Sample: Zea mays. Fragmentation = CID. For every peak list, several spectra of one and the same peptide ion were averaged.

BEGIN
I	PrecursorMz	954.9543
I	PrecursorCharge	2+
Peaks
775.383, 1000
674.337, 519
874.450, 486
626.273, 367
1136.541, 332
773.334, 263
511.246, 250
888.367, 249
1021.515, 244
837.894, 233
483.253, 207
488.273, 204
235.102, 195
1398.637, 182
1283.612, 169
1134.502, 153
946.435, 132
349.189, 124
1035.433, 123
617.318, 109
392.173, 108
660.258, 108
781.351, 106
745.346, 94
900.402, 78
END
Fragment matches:
488.273 y4
617.318 y5 +E
674.337 y6 +G
775.383 y7 +T
874.450 y8 +V
1021.515 y9 +F
1136.541 y10 +D
1283.612 y11 +F
1398.637 y12 +D
781.351 y13²⁺ +Y
837.894 y14²⁺ +L
235.102 b2 +YA
511.246 b4 +LY
626.273 b5 +D
773.334 b6 +F
888.367 b7 +D
1035.433 b8 +F
1134.502 b9 +V
483.253 a4
745.346 a6
946.435 p-NH3²⁺
392.173 internal-LYD
Plausible peptides:
* YALYDFDFVTGENVQK	99%
Mods: none; Calculated mass: 1907.8941 Da; Share of listed intensity explained: 95%; Order not shown by the fragments: Y1-A2, N13-K16